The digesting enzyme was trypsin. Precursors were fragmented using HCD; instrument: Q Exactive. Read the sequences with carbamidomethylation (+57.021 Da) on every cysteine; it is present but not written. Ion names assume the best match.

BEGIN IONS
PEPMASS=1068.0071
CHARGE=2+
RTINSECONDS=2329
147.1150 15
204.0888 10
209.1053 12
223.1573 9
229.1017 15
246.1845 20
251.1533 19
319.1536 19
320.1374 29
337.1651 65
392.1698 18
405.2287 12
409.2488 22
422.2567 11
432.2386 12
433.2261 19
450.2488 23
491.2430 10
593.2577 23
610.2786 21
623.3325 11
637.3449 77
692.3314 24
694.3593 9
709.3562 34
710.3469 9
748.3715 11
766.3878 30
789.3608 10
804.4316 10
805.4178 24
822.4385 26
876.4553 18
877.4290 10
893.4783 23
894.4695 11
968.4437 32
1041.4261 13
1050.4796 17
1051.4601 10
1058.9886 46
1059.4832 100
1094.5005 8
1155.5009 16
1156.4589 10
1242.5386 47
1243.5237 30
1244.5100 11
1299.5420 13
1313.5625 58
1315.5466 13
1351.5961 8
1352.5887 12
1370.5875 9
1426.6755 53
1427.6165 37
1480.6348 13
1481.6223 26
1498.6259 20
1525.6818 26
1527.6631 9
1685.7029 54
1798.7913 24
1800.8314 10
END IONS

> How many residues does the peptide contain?
The peptide has 18 residues.

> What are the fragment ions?
mz,ion
147.1150,y1 +K
246.1845,y2 +V
409.2488,y3 +Y
637.3449,y5 +PM
766.3878,y6 +E
1041.4261,y8 +CD
1155.5009,y9 +N
1242.5386,y10 +S
1313.5625,y11 +A
1426.6755,y12 +L
1525.6818,y13 +V
1685.7029,y14 +C
1798.7913,y15 +L
968.4437,y16^2 +H
337.1651,b3 +QAH
450.2488,b4 +L
610.2786,b5 +C
709.3562,b6 +V
822.4385,b7 +L
893.4783,b8 +A
1498.6259,b13
748.3715,y6-H2O
319.1536,b3-H2O
320.1374,b3-NH3
432.2386,b4-H2O
433.2261,b4-NH3
593.2577,b5-NH3
692.3314,b6-NH3
804.4316,b7-H2O
805.4178,b7-NH3
876.4553,b8-NH3
1351.5961,b12-H2O
1352.5887,b12-NH3
1480.6348,b13-H2O
1481.6223,b13-NH3
789.3608,b14-H2O^2
422.2567,a4
1058.9886,precursor-H2O^2
1059.4832,precursor-NH3^2
209.1053,int(AH)
223.1573,int(HL-CO)
229.1017,int(PM)
251.1533,int(HL)
392.1698,int(PMY)

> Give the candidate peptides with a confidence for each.
QAHLCVLASNCDEPMYVK (high)

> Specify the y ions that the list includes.
y1, y2, y3, y5, y6, y8, y9, y10, y11, y12, y13, y14, y15 and y16.

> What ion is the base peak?
You are looking at precursor-NH3^2 at m/z 1059.4832, which corresponds to the whole peptide after loss of ammonia.

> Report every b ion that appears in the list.
b3, b4, b5, b6, b7, b8 and b13.

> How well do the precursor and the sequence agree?
Compared with the calculated m/z (1067.9896), the error amounts to +16.4 ppm.